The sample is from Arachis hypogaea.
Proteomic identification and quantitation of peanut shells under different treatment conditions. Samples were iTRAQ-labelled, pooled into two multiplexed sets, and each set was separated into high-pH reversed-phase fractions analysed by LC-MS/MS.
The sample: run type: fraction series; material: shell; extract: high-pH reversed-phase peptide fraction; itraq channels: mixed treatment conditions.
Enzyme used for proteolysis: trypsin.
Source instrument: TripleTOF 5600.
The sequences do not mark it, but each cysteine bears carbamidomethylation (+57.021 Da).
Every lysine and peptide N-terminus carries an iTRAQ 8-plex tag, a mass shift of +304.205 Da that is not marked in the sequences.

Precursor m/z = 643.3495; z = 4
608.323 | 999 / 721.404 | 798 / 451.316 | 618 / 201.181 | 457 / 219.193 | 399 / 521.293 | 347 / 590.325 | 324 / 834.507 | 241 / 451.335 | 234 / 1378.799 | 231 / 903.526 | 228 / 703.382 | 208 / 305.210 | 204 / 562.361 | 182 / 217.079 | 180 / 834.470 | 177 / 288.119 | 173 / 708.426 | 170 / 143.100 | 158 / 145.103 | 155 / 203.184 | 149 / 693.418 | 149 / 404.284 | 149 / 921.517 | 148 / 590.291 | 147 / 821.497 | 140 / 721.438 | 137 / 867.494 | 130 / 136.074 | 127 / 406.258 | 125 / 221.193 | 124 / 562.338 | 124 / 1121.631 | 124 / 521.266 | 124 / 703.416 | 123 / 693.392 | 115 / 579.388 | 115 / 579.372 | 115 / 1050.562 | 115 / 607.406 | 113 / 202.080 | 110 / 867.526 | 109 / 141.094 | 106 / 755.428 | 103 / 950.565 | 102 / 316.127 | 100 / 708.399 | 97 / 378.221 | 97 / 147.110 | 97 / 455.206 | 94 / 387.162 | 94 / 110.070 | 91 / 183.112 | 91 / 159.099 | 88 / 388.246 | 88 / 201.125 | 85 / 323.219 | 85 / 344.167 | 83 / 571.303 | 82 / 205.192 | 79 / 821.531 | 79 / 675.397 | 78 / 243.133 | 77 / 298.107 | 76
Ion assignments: 451.316: y1 +K, 579.372: y2 +Q, 708.426: y3 +E, 821.497: y4 +L, 950.565: y5 +E, 406.258: b1 +T, 521.293: b2 +D, 608.323: b3 +S, 721.404: b4 +L, 921.517: b6 +LS, 1050.562: b7 +E, 562.361: y2-NH3, 703.382: b4-H2O, 903.526: b6-H2O, 288.119: int SEA, 316.127: int SNN, 387.162: int SNNA, 305.210: intact tag
Peptide call: TDSLLSEALSNNAELEQK
Estimated confidence: 99%
PTMs: only the fixed ones; Chemical formula: C95[13C]14H184N28[15N]2O40; Calculated mass: 2569.3696 Da; Error: -0.3 ppm; Intensity explained: 43%; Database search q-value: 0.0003; Neutral mass: 2569.369 Da; Stretches of unproven order: L5-S6, A8-A13